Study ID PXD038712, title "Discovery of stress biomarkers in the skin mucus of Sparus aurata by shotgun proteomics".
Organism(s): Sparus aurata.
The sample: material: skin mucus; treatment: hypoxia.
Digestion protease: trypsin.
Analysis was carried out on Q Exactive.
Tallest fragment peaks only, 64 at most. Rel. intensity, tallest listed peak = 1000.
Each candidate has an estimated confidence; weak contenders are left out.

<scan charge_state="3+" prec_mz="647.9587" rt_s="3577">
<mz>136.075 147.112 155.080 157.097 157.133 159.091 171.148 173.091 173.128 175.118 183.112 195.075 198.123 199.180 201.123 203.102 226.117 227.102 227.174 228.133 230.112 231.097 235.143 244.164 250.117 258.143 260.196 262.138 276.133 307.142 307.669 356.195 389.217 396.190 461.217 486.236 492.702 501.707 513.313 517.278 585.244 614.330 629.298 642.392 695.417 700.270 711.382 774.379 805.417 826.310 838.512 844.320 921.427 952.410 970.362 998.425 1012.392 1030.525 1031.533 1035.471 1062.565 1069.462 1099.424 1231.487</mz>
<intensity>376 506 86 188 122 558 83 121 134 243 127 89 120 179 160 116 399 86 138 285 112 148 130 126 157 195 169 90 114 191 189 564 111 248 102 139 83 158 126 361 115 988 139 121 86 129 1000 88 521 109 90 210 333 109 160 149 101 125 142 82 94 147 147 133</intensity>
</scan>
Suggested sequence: SSC[Carbamidomethyl]LHDGSWSNPPPLC[Carbamidomethyl]K 99%
Modified residues: carbamidomethylation on C3 and carbamidomethylation on C16
Molecular formula: C82H124N24O27S2
Calculated mass: 1940.8509 Da
Intensity explained: 40%
Bond coverage: 8 of 16
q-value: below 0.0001
Organism: Sparus aurata
Fragment annotation: y_1 147.112 | imm. W 159.091 | y_2 307.142 | y_5^2 307.669 | y_6^2 356.195 | y_4 517.278 | b_5 585.244 | y_5 614.330 | b_6 700.270 | y_6 711.382 | b_8-H2O 826.310 | b_8 844.320 | b_9-H2O 1012.392 | b_10-H2O 1099.424